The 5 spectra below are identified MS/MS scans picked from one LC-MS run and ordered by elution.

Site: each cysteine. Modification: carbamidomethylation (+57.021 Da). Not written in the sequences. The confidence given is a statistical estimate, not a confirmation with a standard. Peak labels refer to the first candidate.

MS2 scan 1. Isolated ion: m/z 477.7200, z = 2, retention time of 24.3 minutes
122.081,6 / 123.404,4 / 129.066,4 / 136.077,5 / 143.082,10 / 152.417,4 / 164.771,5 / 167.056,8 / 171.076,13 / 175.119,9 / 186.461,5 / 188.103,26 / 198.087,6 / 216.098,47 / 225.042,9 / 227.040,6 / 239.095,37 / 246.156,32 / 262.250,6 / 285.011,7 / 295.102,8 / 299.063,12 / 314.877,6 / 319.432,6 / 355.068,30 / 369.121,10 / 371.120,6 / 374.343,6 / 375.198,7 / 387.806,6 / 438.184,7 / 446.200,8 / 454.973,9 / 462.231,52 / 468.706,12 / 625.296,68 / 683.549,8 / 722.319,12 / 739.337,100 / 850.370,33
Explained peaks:
- y1, 175.119
- y2, 246.156
- y3, 375.198
- y4, 462.231
- y5, 625.296
- y6, 739.337
- b2, 216.098
- y6-NH3, 722.319
- b2-H2O, 198.087
- a2, 188.103
- Y immonium, 136.077
Proposed sequence: NTNYSEAR
Match probability: 99%
Formula: C38H59N13O16
Theoretical neutral mass: 953.4203 Da
Protein match: Transmembrane protein 51 (TMEM51, Q9NW97)
Protein positions: 139-146
Organism: Homo sapiens
Observed mass: 953.425 Da

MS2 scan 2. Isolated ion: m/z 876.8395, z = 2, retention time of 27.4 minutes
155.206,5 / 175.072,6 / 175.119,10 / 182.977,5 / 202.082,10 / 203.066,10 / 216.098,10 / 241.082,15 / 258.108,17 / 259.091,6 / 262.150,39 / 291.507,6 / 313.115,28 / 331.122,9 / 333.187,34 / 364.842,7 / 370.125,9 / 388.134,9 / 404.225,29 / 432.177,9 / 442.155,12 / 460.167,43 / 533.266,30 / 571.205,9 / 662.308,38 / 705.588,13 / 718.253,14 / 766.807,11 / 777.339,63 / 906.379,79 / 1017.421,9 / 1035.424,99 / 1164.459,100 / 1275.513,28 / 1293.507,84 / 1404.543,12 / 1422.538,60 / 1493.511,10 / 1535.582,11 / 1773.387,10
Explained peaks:
- y1, 175.119
- y2, 262.150
- y3, 333.187
- y4, 404.225
- y5, 533.266
- y6, 662.308
- y7, 777.339
- y8, 906.379
- y9, 1035.424
- y10, 1164.459
- y11, 1293.507
- y12, 1422.538
- b2, 203.066
- b3, 331.122
- b4, 460.167
- b6, 718.253
- y9-H2O, 1017.421
- y12-H2O, 1404.543
- y13-H2O^2+, 766.807
- b3-H2O, 313.115
- b4-H2O, 442.155
- b5-H2O, 571.205
- a2, 175.072
- int(SQ), 216.098
- int(EE-H2O), 241.082
- int(QE), 258.108
- int(EE), 259.091
- int(EEE-H2O), 370.125
- int(EEE), 388.134
Proposed sequence: DSQEEEEEDEEAASR
Match probability: 99%
Formula: C66H101N19O37
Theoretical neutral mass: 1751.6606 Da
Protein match: Transmembrane protein 51 (TMEM51, Q9NW97)
Protein positions: 114-128
Organism: Homo sapiens
Observed mass: 1751.664 Da

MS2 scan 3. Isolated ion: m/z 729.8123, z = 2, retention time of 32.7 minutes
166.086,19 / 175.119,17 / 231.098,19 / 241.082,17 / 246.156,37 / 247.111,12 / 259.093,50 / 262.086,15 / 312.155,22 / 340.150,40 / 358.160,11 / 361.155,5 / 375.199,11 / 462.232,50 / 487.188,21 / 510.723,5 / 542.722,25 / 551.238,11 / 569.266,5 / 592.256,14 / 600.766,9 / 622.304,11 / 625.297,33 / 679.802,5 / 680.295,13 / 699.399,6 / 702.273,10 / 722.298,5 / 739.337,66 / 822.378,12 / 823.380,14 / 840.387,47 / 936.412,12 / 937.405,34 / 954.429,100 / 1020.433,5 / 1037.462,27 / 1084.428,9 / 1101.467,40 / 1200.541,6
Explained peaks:
- y1, 175.119
- y2, 246.156
- y3, 375.199
- y4, 462.232
- y5, 625.297
- y6, 739.337
- y7, 840.387
- y8, 954.429
- y9, 1101.467
- y9^2+, 551.238
- y10, 1200.541
- y10^2+, 600.766
- b2, 259.093
- b3, 358.160
- b9, 1084.428
- y7-H2O, 822.378
- y8-H2O, 936.412
- y8-NH3, 937.405
- y9-CH4SO, 1037.462
- y9-NH3^2+, 542.722
- y10-NH3^2+, 592.256
- b2-H2O, 241.082
- b3-H2O, 340.150
- b4-H2O, 487.188
- b6-H2O, 702.273
- b9-CH4SO, 1020.433
- a2, 231.098
- int(VM[Oxidation]), 247.111
- int(M[Oxidation]N), 262.086
- int(VM[Oxidation]N), 361.155
Proposed sequence: EEVM[Oxidation]NTNYSEAR
Match probability: 99%
Formula: C58H91N17O25S
Theoretical neutral mass: 1457.6093 Da
Protein match: Transmembrane protein 51 (TMEM51, Q9NW97)
Protein positions: 135-146
Organism: Homo sapiens
Observed mass: 1457.610 Da

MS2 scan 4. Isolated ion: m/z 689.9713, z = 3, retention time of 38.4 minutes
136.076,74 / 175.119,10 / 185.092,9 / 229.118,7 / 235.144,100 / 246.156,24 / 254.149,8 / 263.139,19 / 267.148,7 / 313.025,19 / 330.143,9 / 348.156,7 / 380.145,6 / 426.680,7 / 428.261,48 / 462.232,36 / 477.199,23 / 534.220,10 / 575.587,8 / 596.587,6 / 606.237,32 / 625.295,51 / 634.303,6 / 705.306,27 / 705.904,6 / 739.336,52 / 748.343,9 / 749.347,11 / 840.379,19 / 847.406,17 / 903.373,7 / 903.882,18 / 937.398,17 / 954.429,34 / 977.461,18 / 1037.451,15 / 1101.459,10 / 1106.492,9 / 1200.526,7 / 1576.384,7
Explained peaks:
- y1, 175.119
- y2, 246.156
- y4, 462.232
- y5, 625.295
- y7, 840.379
- y8, 954.429
- y9, 1101.459
- y10, 1200.526
- y15^2+, 903.373
- b2, 263.139
- b6, 739.336
- y8-NH3, 937.398
- a2, 235.144
- int(PS), 185.092
- int(EV), 229.118
- int(NTN), 330.143
- int(PSY), 348.156
- int(SYE), 380.145
- int(PSYE), 477.199
- int(PSYEE), 606.237
- int(PSYEEV), 705.306
- Y immonium, 136.076
Proposed sequence: YVPSYEEVM[Oxidation]NTNYSEAR
Match probability: 99%
Formula: C89H130N22O33S
Theoretical neutral mass: 2066.8891 Da
Protein match: Transmembrane protein 51 (TMEM51, Q9NW97)
Protein positions: 130-146
Organism: Homo sapiens
Observed mass: 2066.892 Da

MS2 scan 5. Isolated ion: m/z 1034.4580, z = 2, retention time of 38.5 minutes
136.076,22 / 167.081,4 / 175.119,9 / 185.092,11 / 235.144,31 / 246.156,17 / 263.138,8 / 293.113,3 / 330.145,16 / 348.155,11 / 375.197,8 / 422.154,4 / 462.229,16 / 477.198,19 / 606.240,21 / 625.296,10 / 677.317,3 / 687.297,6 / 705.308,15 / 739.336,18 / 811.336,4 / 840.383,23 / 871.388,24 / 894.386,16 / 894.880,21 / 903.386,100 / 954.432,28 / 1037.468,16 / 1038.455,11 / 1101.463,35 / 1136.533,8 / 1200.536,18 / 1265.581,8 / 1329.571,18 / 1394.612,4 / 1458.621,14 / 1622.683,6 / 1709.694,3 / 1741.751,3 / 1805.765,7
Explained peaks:
- y1, 175.119
- y2, 246.156
- y3, 375.197
- y4, 462.229
- y5, 625.296
- y7, 840.383
- y8, 954.432
- y9, 1101.463
- y10, 1200.536
- y12, 1458.621
- y13^2+, 811.336
- y15, 1805.765
- y15^2+, 903.386
- b2, 263.138
- b6, 739.336
- b11, 1329.571
- y9-CH4SO, 1037.468
- y10-CH4SO, 1136.533
- y11-CH4SO, 1265.581
- y12-CH4SO, 1394.612
- y15-CH4SO^2+, 871.388
- y15-H2O^2+, 894.386
- y15-NH3^2+, 894.880
- a2, 235.144
- int(PS-H2O), 167.081
- int(PS), 185.092
- int(YE), 293.113
- int(PSY-H2O), 330.145
- int(PSY), 348.155
- int(YEE), 422.154
- int(PSYE), 477.198
- int(PSYEE), 606.240
- int(PSYEEV), 705.308
- Y immonium, 136.076
Proposed sequence: YVPSYEEVM[Oxidation]NTNYSEAR
Match probability: 99%
Formula: C89H130N22O33S
Theoretical neutral mass: 2066.8891 Da
Protein match: Transmembrane protein 51 (TMEM51, Q9NW97)
Protein positions: 130-146
Organism: Homo sapiens
Observed mass: 2066.901 Da

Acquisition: The sample derives from Homo sapiens. The data were collected using HCD fragmentation.